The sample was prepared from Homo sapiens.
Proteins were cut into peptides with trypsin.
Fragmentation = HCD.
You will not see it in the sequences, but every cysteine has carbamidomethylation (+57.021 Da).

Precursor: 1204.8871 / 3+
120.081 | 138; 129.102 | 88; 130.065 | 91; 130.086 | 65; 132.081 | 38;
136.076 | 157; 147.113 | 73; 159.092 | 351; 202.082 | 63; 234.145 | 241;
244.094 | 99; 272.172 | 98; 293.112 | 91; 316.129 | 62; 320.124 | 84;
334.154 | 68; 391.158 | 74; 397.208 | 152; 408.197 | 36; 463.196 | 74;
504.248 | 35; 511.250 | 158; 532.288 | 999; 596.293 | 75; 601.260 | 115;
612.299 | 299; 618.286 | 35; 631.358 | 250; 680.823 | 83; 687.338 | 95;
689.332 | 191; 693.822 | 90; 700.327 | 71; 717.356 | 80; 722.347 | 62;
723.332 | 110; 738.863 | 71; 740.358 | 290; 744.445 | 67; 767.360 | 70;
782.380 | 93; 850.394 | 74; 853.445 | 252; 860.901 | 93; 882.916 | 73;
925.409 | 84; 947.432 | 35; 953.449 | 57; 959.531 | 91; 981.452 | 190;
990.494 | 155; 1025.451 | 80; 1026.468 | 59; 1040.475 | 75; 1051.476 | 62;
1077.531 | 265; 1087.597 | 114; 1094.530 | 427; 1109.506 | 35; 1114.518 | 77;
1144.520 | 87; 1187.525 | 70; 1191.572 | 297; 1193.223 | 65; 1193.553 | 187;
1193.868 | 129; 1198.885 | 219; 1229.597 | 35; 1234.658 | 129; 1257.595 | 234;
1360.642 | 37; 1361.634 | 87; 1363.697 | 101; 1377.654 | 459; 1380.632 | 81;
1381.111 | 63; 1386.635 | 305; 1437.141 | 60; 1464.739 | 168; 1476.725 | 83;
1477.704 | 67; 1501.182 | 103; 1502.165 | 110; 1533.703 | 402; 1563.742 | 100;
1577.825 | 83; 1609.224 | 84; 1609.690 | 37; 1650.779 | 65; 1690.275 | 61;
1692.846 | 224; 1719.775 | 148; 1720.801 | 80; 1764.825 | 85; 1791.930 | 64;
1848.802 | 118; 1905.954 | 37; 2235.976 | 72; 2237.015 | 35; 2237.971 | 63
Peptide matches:
1. LSNESRYMIYEFWENSSVWNSHLQTNYSK (near certain)
Molecular formula: C162H230N42O51S; Calculated mass: 3611.6416 Da; Bond coverage: 23 of 28; From protein: N-terminal EF-hand calcium-binding protein 1 (NECAB1, Q8N987); Neutral mass: 3611.639 Da
Ion assignments: 120.081 Imm-F; 129.102 y1-H2O; 130.086 y1-NH3; 136.076 Imm-Y; 147.113 y1; 159.092 Imm-W; 202.082 int(SN); 234.145 y2; 244.094 int(NE); 293.112 int(YE); 316.129 int(WE); 334.154 int(FW); 397.208 y3; 408.197 int(YMI); 463.196 int(EFW); 511.250 y4; 596.293 y10^2+; 612.299 y5; 680.823 y11-NH3^2+; 687.338 b6; 689.332 y11^2+; 693.822 b11^2+; 722.347 y6-H2O; 723.332 y6-NH3; 738.863 y12^2+; 740.358 y6; 767.360 b12^2+; 782.380 y13^2+; 850.394 b7; 853.445 y7; 882.916 y15^2+; 947.432 y16^2+; 953.449 a8; 981.452 b8; 990.494 y8; 1025.451 b16^2+; 1040.475 y17^2+; 1077.531 y9; 1094.530 b9; 1109.506 b18-H2O^2+; 1191.572 y10; 1198.885 precursor-H2O^3+; 1229.597 a10; 1257.595 b10; 1360.642 y11-NH3; 1377.654 y11; 1386.635 b11; 1437.141 b23^2+; 1476.725 y12; 1501.182 b24^2+; 1533.703 b12; 1563.742 y13; 1650.779 y14; 1690.275 b27^2+; 1719.775 b13; 1764.825 y15; 1848.802 b14; 2235.976 b18